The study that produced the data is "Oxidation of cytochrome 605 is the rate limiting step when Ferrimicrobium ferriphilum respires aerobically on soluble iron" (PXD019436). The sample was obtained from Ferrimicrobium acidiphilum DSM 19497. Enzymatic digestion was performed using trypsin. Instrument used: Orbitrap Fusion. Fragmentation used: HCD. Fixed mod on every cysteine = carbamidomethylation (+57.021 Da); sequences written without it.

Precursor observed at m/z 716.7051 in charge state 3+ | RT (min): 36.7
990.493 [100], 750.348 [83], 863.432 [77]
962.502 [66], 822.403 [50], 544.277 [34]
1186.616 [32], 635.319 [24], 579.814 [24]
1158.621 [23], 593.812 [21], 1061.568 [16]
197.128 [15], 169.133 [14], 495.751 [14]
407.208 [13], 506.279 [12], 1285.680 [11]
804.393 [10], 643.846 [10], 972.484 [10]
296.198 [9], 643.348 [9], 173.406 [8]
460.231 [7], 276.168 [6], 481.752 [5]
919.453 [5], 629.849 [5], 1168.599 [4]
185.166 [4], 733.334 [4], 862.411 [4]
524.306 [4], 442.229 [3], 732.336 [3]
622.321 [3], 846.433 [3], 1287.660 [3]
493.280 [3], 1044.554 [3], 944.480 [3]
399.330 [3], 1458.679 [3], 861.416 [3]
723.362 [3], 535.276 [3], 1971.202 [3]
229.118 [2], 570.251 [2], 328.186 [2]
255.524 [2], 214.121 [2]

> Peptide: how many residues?
It has 19 residues.

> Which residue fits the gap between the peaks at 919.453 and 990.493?
The step is 71.040; alanine (A) has residue mass 71.037 and matches it.

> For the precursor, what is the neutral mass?
From (m/z − 1.00728) × 3 we get 2147.093 Da.

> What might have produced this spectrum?
ELIHEEAPAPVVLDEVMTR
Confidence: very strong

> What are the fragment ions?
276.168: y(2) +TR
407.208: y(3) +M
506.279: y(4) +V
635.319: y(5) +E
750.348: y(6) +D
863.432: y(7) +L
962.502: y(8) +V
481.752: y(8)²⁺
1061.568: y(9) +V
1158.621: y(10) +P
579.814: y(10)²⁺
493.280: b(4)
622.321: b(5) +E
822.403: b(7) +EA
919.453: b(8) +P
460.231: b(8)²⁺
990.493: b(9) +A
495.751: b(9)²⁺
544.277: b(10)²⁺ +P
1186.616: b(11) +V
593.812: b(11)²⁺
1285.680: b(12) +V
643.348: b(12)²⁺
732.336: y(6)-H2O
1044.554: y(9)-NH3
804.393: b(7)-H2O
972.484: b(9)-H2O
535.276: b(10)-H2O²⁺
1168.599: b(11)-H2O
169.133: internal PV-CO
197.128: internal PV
229.118: internal LD
296.198: internal PVV
328.186: internal VLD
524.306: internal PVVLD
643.846: b(12)²⁺ 13C

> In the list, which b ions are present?
b4, b5, b7, b8, b9, b10, b11 and b12.